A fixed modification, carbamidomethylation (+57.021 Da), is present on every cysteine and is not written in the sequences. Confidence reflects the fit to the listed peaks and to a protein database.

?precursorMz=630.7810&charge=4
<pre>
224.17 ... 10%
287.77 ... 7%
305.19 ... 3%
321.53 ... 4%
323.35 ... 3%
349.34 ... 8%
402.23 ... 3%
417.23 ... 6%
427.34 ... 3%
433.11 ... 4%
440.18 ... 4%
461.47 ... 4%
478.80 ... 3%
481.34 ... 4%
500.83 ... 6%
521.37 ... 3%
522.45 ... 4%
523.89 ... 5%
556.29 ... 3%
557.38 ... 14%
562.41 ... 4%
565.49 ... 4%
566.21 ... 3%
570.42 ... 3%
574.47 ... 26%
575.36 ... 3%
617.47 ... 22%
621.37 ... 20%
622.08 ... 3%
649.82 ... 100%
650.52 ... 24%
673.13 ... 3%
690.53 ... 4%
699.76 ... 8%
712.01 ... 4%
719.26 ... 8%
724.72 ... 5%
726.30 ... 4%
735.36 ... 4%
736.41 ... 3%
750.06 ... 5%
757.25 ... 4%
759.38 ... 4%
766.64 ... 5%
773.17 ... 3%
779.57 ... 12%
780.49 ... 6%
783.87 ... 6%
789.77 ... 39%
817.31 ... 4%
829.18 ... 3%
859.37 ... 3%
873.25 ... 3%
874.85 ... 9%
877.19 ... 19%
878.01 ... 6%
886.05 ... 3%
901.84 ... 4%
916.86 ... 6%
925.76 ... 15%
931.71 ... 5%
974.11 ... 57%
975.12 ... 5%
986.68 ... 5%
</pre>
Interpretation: GPPPPQPPPPAEDS[Phospho]DRDSGEIRE
Reliability: medium, 65%
Alternative assignments: GPPPPQPPPPAEDSDRDS[Phospho]GEIRE, very low, 35%
The site of the modification is ambiguous.
Fragment assignments for the leading candidate: {"a3": 224.17, "b4": 349.34, "y3": 417.23, "b6-NH3": 557.38, "b6": 574.47, "b6 isotope": 575.36, "y17+++": 649.82, "y6": 690.53, "y14-H3PO4++": 779.57, "y21+++": 789.77, "y15++": 877.19, "y16++": 925.76, "y17++": 974.11}

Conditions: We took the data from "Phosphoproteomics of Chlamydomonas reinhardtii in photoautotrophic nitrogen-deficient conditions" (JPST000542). Experimental condition: organism: Chlamydomonas reinhardtii; material: cells; genotype: wild type; medium: photoautotrophic, nitrogen-deficient, air with 5% CO2. Protein digestion was performed with trypsin. Acquired on LTQ Orbitrap. Fragment masses are of low resolution, good to about 0.5 m/z.